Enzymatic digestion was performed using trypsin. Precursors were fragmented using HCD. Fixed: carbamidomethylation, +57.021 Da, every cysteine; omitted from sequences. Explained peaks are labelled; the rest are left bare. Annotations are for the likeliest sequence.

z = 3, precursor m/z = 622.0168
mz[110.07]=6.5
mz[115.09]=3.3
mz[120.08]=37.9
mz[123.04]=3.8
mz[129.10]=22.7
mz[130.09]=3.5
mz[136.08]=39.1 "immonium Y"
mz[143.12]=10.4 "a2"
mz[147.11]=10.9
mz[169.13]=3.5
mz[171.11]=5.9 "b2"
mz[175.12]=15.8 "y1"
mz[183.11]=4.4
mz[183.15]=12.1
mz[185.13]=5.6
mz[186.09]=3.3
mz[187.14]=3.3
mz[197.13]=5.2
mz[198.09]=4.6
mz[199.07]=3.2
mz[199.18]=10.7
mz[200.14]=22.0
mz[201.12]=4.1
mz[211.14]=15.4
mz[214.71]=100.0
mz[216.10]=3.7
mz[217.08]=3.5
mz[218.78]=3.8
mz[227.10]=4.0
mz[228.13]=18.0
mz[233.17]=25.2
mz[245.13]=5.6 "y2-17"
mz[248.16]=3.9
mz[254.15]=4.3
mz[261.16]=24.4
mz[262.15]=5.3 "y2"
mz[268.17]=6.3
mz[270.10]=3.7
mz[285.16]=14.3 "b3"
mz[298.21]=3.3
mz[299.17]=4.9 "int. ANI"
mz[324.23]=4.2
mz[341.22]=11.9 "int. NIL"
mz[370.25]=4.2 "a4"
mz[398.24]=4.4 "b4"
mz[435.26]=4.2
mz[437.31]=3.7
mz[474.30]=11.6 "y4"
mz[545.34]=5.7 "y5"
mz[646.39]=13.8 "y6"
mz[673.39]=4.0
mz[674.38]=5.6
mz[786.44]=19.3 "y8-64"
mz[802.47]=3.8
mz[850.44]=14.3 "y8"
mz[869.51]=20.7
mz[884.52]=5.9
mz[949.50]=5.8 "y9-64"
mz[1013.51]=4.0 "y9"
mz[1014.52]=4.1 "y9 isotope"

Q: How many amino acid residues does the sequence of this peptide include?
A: The peptide has 17 residues.

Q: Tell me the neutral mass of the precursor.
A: Evaluating 3 × (m/z − 1.00728) gives 1863.029 Da.

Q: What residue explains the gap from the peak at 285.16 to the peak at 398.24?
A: Spacing 113.08 -> leucine or isoleucine (L/I), residue mass 113.08.

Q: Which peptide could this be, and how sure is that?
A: {"VANILINLYGM[Oxidation]TAVLSR": "99%"}

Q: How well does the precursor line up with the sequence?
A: With a calculated m/z of 622.0169, the error comes to -0.1 ppm.

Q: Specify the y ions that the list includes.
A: y1, y2, y4, y5, y6, y8 and y9.

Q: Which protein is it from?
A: Complex I assembly factor ACAD9, mitochondrial (ACAD9, Q9H845, Homo sapiens), residues 533 to 549.